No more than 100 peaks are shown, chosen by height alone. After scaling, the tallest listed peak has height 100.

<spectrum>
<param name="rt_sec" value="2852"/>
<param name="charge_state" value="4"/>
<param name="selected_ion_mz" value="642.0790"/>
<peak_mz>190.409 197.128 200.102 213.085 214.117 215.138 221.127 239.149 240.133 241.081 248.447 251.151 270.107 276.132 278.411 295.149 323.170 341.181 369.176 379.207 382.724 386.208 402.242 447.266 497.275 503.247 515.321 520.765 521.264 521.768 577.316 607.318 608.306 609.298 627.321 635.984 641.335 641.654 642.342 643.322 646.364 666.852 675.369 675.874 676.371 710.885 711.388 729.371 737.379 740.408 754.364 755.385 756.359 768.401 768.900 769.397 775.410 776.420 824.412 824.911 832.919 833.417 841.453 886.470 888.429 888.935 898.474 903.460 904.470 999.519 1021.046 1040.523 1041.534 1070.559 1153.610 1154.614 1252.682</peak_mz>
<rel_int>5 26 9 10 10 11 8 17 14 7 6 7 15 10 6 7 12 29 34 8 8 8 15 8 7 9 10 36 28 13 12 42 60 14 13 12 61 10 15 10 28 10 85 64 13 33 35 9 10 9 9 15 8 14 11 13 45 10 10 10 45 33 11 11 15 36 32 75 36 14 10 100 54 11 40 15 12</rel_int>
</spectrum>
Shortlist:
- QKPDGVFQEDAPVIHQEMIGGLR isolated at M+1	0.90
Formula: C112H178N32O35S
Share of listed intensity explained: 76%
Protein: Complement C3 (C3, P01024)
Taxon: Homo sapiens
Observed mass: 2564.287 Da (M+1 peak)
Stretches of unproven order: Q1-Q8, G20-R23
Ions assigned: y(9) = 1040.523; y(12)^2+ = 675.369; y(8) = 903.460; y(12)^2+ M+1 = 675.874; b(6)-NH3 = 608.306; y(9) M+1 = 1041.534; y(7) = 775.410; y(15)^2+ = 832.919; b(6)-H2O = 607.318; y(10) = 1153.610; y(9)^2+ = 520.765; y(8) M+1 = 904.470; y(16)-NH3^2+ M+1 = 888.935; y(13)^2+ M+1 = 711.388; PDGV internal = 369.176; y(15)^2+ M+1 = 833.417; y(13)^2+ = 710.885; KPD internal = 341.181; y(9)^2+ M+1 = 521.264; y(6) = 646.364; PV internal = 197.128; b(2)-H2O = 239.149; y(10) M+1 = 1154.614; PDG internal = 270.107; y(16)-NH3^2+ = 888.429; y(4) = 402.242; b(2)-NH3 = 240.133; y(14)^2+ = 768.401; y(12)^2+ M+2 = 676.371; y(9)^2+ M+2 = 521.768; y(14)^2+ M+2 = 769.397; y(11) = 1252.682; y(10)^2+ = 577.316; y(14)^2+ M+1 = 768.900; y(5) = 515.321; FQ internal = 276.132; y(7) M+1 = 776.420; y(15)-NH3^2+ M+1 = 824.911; y(15)-NH3^2+ = 824.412; y(12)-NH3^2+ = 666.852; PD internal = 213.085; b(14)-NH3^2+ = 754.364; PVIH internal = 447.266; y(7)-H2O^2+ = 379.207

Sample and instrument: This sample is of Homo sapiens origin. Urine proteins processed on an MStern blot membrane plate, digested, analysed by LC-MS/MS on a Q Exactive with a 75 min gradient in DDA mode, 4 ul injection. Sample conditions: material: urine; method: MStern blot, Q Exactive, 75 min gradient, DDA. The protease here was trypsin. Precursor fragmentation: HCD.